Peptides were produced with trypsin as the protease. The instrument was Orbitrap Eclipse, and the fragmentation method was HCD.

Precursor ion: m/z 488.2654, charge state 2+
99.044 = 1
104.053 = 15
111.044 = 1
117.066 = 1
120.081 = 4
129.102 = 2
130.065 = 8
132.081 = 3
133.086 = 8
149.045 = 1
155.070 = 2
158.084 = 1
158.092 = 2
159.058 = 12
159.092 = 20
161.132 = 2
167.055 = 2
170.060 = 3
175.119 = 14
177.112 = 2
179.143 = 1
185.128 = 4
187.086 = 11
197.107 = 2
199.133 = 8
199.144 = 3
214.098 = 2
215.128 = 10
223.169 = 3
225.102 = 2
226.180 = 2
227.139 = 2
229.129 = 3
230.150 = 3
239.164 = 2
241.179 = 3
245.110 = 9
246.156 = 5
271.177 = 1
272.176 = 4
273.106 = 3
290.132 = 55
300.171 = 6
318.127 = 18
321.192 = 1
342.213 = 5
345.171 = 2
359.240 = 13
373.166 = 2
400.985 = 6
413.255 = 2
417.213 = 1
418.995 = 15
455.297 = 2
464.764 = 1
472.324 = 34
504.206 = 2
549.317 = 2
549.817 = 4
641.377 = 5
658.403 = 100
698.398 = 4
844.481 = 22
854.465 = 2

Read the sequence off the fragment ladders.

The 2+ precursor at m/z 488.2654 corresponds to a neutral mass of 974.516 Da.

Reading the y ions from the C-terminus, with water plus a proton (19.018) as the start:
y1 175.119: +156.101 = R
y2 246.156: +71.037 = A
y3 359.240: +113.084 = L/I
y4 472.324: +113.084 = L/I
y5 658.403: +186.079 = W
y6 844.481: +186.078 = W
Intact peptide (MH+) less the final y ion: 131.04 = M

b series | from N-terminus | start H+ (1.007):
b2 318.127: +317.120 = a gap, perhaps M + W
b3 504.206: +186.079 = W

So the match is MWWLLAR, and its mass works out to 974.516 Da. The ladders do not distinguish L from I.

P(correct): 99%
Explained peaks: 175.12 (y1); 246.16 (y2); 359.24 (y3); 472.32 (y4); 658.40 (y5); 844.48 (y6); 318.13 (b2); 504.21 (b3); 158.09 (y1-NH3); 229.13 (y2-NH3); 342.21 (y3-NH3); 455.30 (y4-NH3); 641.38 (y5-NH3); 321.19 (y5-NH3++); 290.13 (a2); 185.13 (internal-LA); 272.18 (internal-WL-CO); 300.17 (internal-WL); 345.17 (internal-WW-CO); 373.17 (internal-WW); 413.26 (internal-WLL); 104.05 (Imm-M); 159.09 (Imm-W)